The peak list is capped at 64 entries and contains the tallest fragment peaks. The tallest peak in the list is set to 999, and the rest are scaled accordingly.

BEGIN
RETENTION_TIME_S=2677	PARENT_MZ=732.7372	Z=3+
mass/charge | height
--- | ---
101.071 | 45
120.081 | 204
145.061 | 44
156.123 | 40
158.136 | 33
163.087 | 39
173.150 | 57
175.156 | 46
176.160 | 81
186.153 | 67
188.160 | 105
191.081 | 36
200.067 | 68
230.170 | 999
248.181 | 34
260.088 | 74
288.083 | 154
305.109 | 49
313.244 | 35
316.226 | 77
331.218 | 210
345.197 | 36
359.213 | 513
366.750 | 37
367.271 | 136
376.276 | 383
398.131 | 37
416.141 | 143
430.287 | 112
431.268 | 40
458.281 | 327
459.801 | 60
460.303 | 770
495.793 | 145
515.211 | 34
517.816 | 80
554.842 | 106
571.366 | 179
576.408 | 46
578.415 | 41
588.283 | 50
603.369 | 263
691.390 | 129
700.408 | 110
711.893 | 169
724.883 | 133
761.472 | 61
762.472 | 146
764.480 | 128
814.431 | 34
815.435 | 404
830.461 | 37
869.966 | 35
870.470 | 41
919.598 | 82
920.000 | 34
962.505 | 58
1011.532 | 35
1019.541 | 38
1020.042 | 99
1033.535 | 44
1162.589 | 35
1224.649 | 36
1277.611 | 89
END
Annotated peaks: 376.276 [y1 +K(+229.16)], 367.271 [y2^2+ +K(+229.16)], 919.598 [y4 +GE], 460.303 [y4^2+], 517.816 [y5^2+ +D], 691.390 [y8^2+ +FAE], 869.966 [y11^2+ +LED], 359.213 [b1 +(+229.16)-E], 458.281 [b2 +V], 571.366 [b3 +L], 700.408 [b4 +E], 815.435 [b5 +D], 962.505 [b6 +F], 1033.535 [b7 +A], 1162.589 [b8 +E], 1277.611 [b9 +D], 331.218 [a1], 430.287 [a2], 120.081 [imm F], 230.170 [whole tag], 870.470 [y11^2+ 13C]
Candidates:
  (+229.16)-EVLEDFAEDGEK(+229.16)K(+229.16) (confidence 0.99)
Monoisotopic mass: 2195.1930 Da | Matched intensity: 62% | Backbone bonds with an ion: 11 of 12

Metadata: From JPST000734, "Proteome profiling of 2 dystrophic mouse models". The sample comes from Mus musculus. The sample: strain: C57BL/6 background; material: tibialis anterior muscle; health: mixed: healthy and Duchenne muscular dystrophy models; multiplexed genotypes: wild type, mdx, mdx52 (3 mice each); fraction: IEF fraction 24. Digest: trypsin. Instrument: Q Exactive; fragmentation: HCD.